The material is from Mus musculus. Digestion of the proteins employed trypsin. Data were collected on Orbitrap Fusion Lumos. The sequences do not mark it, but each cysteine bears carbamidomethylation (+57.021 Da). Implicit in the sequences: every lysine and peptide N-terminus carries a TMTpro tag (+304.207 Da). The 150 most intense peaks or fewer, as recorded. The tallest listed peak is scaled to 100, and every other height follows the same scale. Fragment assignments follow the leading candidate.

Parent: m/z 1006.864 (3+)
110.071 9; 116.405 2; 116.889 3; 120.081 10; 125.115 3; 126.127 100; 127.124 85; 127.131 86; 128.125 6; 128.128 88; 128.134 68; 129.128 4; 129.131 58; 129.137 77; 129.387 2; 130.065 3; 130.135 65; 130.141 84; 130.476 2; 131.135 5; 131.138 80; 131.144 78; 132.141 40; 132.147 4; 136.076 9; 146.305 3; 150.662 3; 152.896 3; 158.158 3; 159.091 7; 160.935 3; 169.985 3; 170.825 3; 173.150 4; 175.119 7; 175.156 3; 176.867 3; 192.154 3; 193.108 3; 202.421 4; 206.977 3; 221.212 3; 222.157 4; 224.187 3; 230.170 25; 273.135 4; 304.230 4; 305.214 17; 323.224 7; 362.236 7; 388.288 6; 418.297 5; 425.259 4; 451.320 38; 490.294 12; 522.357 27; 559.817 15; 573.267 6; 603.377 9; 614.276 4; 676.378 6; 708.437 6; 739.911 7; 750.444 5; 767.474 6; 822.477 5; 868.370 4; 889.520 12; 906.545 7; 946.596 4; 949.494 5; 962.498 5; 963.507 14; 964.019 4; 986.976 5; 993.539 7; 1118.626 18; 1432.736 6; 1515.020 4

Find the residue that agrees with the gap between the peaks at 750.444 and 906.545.
Delta = 156.101; match: arginine (R) (residue mass 156.101).

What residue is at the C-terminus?
It is lysine (K).

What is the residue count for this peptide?
Number of residues: 22.

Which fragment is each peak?
| m/z | ion |
|---|---|
| 126.127 | reporter ion |
| 128.128 | reporter ion |
| 127.131 | reporter ion |
| 127.124 | reporter ion |
| 130.141 | reporter ion |
| 131.138 | reporter ion |
| 131.144 | reporter ion |
| 129.137 | reporter ion |
| 128.134 | reporter ion |
| 130.135 | reporter ion |
| 129.131 | reporter ion |
| 132.141 | reporter ion |
| 451.320 | y1 |
| 522.357 | y2 |
| 1118.626 | b7 |
| 305.214 | intact tag |
| 559.817 | b7++ |
| 490.294 | b2 |
| 889.520 | b5-NH3 |
| 120.081 | imm F |
| 603.377 | b3 |
| 906.545 | b5 |
| 362.236 | b1 |
| 993.539 | y6 |
| 739.911 | b10++ |
| 159.091 | imm W |
| 708.437 | y3 |
| 573.267 | internal-PDNFV |
| 128.125 | reporter ion |
| 750.444 | b4 |
| 949.494 | b14++ |
| 822.477 | y4 |
| 131.135 | reporter ion |
| 129.128 | reporter ion |
| 132.147 | reporter ion |

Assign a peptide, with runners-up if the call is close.
GQIFRPDNFVFGQSGAGNNWAK, 0.99

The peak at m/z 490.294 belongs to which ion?
That's b2 at m/z 490.294, in other words the first 2 residues (GQ), charge 1+.

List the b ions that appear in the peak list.
b1, b2, b3, b4, b5, b7, b10 and b14.

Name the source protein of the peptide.
Tubulin beta-4A chain (Tubb4a, Q9D6F9), residues 82 to 103; the same sequence is also encoded elsewhere (other genes: 4).